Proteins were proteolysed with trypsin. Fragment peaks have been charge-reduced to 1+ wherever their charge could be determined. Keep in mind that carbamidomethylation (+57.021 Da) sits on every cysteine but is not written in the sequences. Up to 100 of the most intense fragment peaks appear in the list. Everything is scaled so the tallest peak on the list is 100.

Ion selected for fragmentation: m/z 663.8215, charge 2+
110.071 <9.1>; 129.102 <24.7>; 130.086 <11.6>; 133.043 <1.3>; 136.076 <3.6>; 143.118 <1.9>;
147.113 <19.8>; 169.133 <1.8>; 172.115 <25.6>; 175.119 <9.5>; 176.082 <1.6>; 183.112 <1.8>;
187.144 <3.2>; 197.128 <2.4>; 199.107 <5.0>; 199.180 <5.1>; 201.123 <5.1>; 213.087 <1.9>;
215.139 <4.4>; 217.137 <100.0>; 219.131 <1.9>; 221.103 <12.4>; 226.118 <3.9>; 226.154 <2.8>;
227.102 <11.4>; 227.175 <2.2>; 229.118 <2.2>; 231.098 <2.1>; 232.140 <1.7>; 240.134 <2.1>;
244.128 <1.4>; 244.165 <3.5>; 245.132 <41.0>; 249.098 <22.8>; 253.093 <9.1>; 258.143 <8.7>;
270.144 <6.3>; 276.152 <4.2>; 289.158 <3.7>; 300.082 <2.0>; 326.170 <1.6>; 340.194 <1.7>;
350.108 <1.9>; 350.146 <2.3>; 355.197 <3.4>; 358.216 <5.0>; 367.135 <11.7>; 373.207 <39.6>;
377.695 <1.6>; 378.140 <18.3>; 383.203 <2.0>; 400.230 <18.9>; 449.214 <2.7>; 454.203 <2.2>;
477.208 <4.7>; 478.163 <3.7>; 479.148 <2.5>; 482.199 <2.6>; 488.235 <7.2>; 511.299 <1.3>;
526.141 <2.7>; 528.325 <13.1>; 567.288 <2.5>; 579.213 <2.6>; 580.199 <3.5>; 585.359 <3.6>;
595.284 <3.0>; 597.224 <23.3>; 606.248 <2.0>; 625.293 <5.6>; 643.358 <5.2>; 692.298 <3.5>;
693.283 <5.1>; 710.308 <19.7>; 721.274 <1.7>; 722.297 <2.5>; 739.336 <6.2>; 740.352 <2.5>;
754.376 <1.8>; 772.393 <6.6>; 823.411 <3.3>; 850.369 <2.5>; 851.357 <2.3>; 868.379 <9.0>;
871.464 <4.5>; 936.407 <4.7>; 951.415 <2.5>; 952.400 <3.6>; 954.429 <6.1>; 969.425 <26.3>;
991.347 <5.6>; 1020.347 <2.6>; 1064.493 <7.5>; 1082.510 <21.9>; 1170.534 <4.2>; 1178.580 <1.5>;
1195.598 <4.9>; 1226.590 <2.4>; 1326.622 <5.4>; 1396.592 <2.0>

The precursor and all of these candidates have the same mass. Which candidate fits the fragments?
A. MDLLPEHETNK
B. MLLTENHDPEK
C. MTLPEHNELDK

Answer: B

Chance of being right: 99%
Fragment matches:
147.113 y1
276.152 y2
373.207 y3
488.235 y4
625.293 y5
739.336 y6
868.379 y7
969.425 y8
1082.510 y9
1195.598 y10
245.132 b2
358.216 b3
954.429 b8
129.102 y1-H2O
130.086 y1-NH3
258.143 y2-H2O
355.197 y3-H2O
850.369 y7-H2O
851.357 y7-NH3
951.415 y8-H2O
952.400 y8-NH3
1064.493 y9-H2O
217.137 a2
187.144 int. LT-CO
197.128 int. LT-H2O
199.107 int. PE-CO
199.180 int. LL-CO
213.087 int. DP
215.139 int. LT
227.102 int. PE
227.175 int. LL
231.098 int. TE
253.093 int. HD
350.146 int. HDP
367.135 int. NHD
482.199 int. TENH
110.071 imm H